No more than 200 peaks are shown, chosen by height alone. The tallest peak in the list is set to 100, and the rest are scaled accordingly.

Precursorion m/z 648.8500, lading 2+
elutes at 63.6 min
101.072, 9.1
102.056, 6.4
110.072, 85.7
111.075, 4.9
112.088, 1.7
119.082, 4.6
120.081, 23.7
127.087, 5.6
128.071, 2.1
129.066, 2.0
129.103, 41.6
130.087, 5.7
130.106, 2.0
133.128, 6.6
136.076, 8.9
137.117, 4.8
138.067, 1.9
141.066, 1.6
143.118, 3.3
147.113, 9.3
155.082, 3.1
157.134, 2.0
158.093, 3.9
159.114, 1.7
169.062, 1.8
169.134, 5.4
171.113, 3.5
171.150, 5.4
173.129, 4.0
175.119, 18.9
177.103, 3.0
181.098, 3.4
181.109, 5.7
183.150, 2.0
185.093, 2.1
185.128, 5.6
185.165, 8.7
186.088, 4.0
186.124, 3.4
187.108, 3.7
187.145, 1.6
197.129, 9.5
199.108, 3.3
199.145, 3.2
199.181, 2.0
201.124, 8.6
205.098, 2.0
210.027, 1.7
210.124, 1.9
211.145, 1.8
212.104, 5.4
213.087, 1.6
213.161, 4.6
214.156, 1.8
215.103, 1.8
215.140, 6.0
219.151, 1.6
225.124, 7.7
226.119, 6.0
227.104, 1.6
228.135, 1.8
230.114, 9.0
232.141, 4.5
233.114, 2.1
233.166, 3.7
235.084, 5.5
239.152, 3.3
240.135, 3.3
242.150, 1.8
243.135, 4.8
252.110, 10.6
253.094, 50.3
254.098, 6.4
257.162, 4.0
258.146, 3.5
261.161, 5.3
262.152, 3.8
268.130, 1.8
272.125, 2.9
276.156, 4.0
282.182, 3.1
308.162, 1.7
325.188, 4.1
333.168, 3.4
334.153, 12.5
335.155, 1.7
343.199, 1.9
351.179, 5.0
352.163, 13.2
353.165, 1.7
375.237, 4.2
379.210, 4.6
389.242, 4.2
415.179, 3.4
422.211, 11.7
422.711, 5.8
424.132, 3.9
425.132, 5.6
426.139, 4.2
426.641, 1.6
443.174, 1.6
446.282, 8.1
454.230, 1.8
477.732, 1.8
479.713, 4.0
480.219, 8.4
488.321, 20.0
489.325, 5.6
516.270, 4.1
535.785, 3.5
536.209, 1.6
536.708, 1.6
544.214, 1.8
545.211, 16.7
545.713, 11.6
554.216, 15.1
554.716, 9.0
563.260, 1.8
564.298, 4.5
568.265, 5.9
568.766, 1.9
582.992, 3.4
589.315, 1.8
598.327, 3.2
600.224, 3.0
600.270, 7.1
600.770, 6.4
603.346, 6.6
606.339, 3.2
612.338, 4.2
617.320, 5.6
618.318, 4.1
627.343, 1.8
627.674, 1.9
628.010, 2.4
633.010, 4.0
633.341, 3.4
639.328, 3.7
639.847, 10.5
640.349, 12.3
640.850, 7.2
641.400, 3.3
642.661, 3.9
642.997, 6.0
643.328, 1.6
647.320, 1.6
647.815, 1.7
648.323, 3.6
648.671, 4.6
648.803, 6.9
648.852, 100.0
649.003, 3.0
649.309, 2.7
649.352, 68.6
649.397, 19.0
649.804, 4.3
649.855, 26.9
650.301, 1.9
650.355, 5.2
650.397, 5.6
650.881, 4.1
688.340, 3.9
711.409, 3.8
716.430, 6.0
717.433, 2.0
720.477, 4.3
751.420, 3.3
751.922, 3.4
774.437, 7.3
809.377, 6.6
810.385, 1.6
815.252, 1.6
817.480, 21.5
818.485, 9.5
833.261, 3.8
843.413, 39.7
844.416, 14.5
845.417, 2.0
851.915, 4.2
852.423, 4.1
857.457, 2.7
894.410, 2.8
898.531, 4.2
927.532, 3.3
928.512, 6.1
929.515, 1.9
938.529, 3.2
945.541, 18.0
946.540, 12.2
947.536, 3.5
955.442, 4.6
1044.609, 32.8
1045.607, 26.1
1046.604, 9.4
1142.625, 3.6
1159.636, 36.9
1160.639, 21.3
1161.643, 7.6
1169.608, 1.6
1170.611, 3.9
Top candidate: HN(+0.98)VQTLDIISR (near certain)
Molecular formula: C55H93N17O19 | Monoisotopic mass: 1295.6834 Da | Share of listed intensity explained: 53% | Cleavages seen: 10 of 10 | Protein match: Amidophosphoribosyltransferase (PPAT, Q06203) | Protein positions: 261-271
Explained peaks:
m/z 648.852: precursor++
m/z 110.072: Imm-H
m/z 649.352: precursor++ M+1
m/z 253.094: b2
m/z 1159.636: y10
m/z 1044.609: y9
m/z 649.855: precursor++ M+2
m/z 1045.607: y9 M+1
m/z 817.480: y7
m/z 1160.639: y10 M+1
m/z 488.321: y4
m/z 175.119: y1
m/z 945.541: y8
m/z 352.163: b3
m/z 334.153: b3-H2O
m/z 640.349: precursor-H2O++ M+1
m/z 946.540: y8 M+1
m/z 639.847: precursor-H2O++
m/z 197.129: int TL-H2O
m/z 818.485: y7 M+1
m/z 1046.604: y9 M+2
m/z 101.072: Imm-Q
m/z 230.114: int QT
m/z 201.124: int IS
m/z 480.219: b4
m/z 1161.643: y10 M+2
m/z 640.850: precursor-H2O++ M+2
m/z 809.377: b7
m/z 603.346: y5
m/z 254.098: b2 M+1
m/z 928.512: y8-NH3
m/z 716.430: y6
m/z 215.140: int TL
m/z 489.325: y4 M+1
m/z 235.084: b2-H2O
m/z 212.104: int QT-H2O
m/z 650.355: precursor++ M+3
m/z 111.075: Imm-H M+1
m/z 375.237: y3
m/z 325.188: int QTL-H2O
m/z 173.129: int IS-CO
m/z 158.093: y1-NH3
m/z 262.152: y2
m/z 187.108: int N(+0.98)V-CO
m/z 947.536: y8 M+2
m/z 927.532: y8-H2O
m/z 717.433: y6 M+1
m/z 929.515: y8-NH3 M+1
m/z 343.199: int QTL
m/z 563.260: b5-H2O
m/z 228.135: int VQ
m/z 215.103: int N(+0.98)V
m/z 335.155: b3-H2O M+1
m/z 353.165: b3 M+1
m/z 112.088: Imm-R-NH3
m/z 810.385: b7 M+1
m/z 187.145: int TL-CO

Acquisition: Origin (species): Homo sapiens. The sample: strain: SH-SY5Y; material: cells; genotype: tetracycline-inducible TrkA expression, induced; treatment: NGF, unstimulated control (SILAC mix); method: Q Exactive, triple SILAC labelling; extract: TrkA interactome pull-down; silac time points: 0, 5, 10 min. The digesting enzyme was trypsin. Frag. method: HCD.